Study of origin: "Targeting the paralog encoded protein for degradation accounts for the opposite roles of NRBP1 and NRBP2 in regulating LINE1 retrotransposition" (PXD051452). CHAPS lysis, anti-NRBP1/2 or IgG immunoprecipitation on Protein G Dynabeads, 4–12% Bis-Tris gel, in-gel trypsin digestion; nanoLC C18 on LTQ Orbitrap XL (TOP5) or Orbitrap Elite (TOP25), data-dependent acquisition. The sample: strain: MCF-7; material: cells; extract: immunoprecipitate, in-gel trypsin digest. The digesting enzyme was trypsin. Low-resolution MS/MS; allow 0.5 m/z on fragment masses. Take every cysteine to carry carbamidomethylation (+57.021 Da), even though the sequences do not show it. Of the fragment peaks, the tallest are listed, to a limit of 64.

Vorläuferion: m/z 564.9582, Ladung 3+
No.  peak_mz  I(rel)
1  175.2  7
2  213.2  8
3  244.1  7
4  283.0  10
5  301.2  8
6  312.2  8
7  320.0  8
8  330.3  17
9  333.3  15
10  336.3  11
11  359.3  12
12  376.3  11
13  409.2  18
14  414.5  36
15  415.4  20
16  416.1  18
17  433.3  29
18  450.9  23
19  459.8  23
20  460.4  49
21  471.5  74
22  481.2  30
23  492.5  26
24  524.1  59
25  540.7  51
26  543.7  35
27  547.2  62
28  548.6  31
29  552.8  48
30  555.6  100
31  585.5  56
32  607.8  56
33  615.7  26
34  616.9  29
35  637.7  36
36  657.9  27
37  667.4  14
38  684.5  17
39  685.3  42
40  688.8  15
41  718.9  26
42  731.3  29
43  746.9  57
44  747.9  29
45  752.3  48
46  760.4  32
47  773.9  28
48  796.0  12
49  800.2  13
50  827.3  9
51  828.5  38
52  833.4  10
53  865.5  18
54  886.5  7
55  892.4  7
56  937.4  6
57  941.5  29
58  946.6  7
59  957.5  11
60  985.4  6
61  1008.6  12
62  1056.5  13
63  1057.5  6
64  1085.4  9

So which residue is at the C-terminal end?
It is arginine (R).

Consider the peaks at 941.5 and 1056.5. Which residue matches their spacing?
The residue matching the gap of 115.0 is aspartate (D), residue mass 115.0.

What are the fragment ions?
- y1+, 175.2
- y3+, 409.2
- y4+, 524.1
- y6+, 752.3
- y7+, 865.5
- y7++, 433.3
- y8+, 1008.6
- b6+, 685.3
- b7+, 828.5
- b7++, 414.5
- b8+, 941.5
- b8++, 471.5
- b9+, 1056.5
- b10++, 585.5
- b13++, 760.4
- b6-H2O+, 667.4
- b9+ M+1, 1057.5

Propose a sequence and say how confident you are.
RTVQSLE[+14.0157]IDLDSM[+15.9949]R, probability 0.90